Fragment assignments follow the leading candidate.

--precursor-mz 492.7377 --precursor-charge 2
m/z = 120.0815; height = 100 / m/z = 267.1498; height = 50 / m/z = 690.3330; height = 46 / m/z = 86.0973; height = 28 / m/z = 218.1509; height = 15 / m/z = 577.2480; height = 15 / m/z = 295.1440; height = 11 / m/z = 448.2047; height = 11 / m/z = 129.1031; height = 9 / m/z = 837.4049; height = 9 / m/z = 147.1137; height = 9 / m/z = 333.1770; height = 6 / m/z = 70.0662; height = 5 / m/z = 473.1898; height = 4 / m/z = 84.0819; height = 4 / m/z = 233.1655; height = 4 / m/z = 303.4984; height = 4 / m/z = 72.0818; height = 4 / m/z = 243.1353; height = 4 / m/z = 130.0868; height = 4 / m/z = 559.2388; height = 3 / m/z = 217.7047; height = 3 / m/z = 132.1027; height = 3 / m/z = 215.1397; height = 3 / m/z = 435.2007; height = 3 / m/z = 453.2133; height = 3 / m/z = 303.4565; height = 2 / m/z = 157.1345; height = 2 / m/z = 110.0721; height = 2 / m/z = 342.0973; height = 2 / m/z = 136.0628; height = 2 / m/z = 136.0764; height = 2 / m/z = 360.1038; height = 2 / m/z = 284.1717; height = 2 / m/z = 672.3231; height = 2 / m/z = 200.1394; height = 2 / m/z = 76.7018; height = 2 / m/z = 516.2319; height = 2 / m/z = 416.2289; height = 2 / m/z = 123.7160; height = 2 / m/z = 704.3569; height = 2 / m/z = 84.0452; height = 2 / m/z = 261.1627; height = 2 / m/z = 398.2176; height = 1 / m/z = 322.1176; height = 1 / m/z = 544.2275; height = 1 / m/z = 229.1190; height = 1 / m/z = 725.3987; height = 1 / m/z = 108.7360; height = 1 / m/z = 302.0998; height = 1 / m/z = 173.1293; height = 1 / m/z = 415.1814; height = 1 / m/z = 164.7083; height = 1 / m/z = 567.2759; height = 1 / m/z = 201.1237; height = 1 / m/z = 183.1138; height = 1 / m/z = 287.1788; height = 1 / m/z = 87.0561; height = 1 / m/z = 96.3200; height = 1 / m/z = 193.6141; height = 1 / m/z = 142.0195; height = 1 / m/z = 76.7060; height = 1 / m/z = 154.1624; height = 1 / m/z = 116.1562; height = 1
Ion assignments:
mz,ion
147.1137,y1
218.1509,y2
333.1770,y3
448.2047,y4
577.2480,y5
690.3330,y6
837.4049,y7
295.1440,b2
129.1031,y1-H2O
130.0868,y1-NH3
200.1394,y2-H2O
201.1237,y2-NH3
559.2388,y5-H2O
672.3231,y6-H2O
267.1498,a2
215.1397,int LE-CO
233.1655,int FL-CO
243.1353,int LE
261.1627,int FL
302.0998,int DDA
342.0973,int EDD-H2O
360.1038,int EDD
473.1898,int LEDD
84.0452,imm E-H2O
84.0819,imm K-NH3
86.0973,imm L/I
120.0815,imm F
Potential peptides:
1) FFLEDDAK (confidence 99%)
PTMs: none
Theoretical neutral mass: 983.4600 Da
Bond coverage: 7 of 7
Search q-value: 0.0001
Organism: Drosophila melanogaster
Stretches of unproven order: none

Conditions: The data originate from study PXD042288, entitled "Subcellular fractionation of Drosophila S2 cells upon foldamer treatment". Material from Drosophila melanogaster was analysed. Cells were separated with a subcellular protein fractionation kit with an adapted MNase step, then digested by iST with SP3. Peptides were run on nanoLC C18 with a 50-min gradient and DDA on a Q Exactive HF or Orbitrap Exploris 480. Experimental condition: material: cultured cells; medium: Schneider's Drosophila medium; time: 48 h. Enzyme used for proteolysis: trypsin. Mass spectrometer Q Exactive HF, fragmentation HCD.